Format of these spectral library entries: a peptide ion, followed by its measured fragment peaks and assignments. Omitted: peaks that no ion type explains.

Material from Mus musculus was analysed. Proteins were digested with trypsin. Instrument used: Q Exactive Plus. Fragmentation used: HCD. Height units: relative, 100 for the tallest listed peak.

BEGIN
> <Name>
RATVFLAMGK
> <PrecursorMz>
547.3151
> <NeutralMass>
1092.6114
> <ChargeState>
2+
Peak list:
* 204.135, 100 [y2]
* 129.103, 98 [y1-H2O]
* 84.082, 87 [immonium K-NH3]
* 759.454, 79 [b7]
* 86.097, 78 [immonium L/I]
* 147.113, 51 [y1]
* 104.054, 46 [immonium M]
* 186.124, 42 [y2-H2O]
* 688.416, 41 [b6]
* 890.493, 39 [b8]
* 120.081, 38 [immonium F]
* 335.175, 35 [y3]
* 130.087, 32 [y1-NH3]
* 862.500, 28 [a8]
* 947.517, 25 [b9]
* 575.332, 23 [b5]
* 731.457, 19 [a7]
* 406.212, 15 [y4]
* 187.109, 11 [y2-NH3]
* 538.805, 11 [p-NH3 2+]
* 660.423, 10 [a6]
* 919.521, 9 [a9]
* 173.129, 9 [int TV-CO]
* 344.713, 8 [b6 2+]
* 101.108, 7 [immonium K]
* 201.125, 7 [int TV]
* 185.130, 7 [int LA]
* 428.264, 6 [b4]
END
P(correct): 99%

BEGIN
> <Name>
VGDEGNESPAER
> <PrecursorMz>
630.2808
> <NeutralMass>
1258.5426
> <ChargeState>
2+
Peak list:
* 472.253, 100 [y4]
* 559.284, 88 [y5]
* 859.394, 82 [y8]
* 129.103, 44 [a2]
* 688.325, 44 [y6]
* 272.124, 39 [b3]
* 175.119, 34 [y1]
* 245.077, 28 [int DE]
* 988.428, 25 [y9]
* 802.367, 24 [y7]
* 401.168, 21 [b4]
* 187.072, 20 [int EG]
END
P(correct): 99%

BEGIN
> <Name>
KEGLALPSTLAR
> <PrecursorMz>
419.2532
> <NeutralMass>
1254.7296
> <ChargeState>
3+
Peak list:
* 359.241, 100 [y3]
* 175.120, 92 [y1]
* 644.373, 85 [y6]
* 499.288, 77 [b5]
* 547.320, 69 [y5]
* 322.691, 64 [y6 2+]
* 626.361, 34 [y6-H2O]
* 246.157, 34 [y2]
* 612.372, 33 [b6]
* 460.290, 28 [y4]
* 158.092, 21 [y1-NH3]
* 102.055, 17 [immonium E]
* 471.292, 15 [y9 2+]
* 442.277, 15 [y4-H2O]
* 584.375, 15 [a6]
END
P(correct): 99%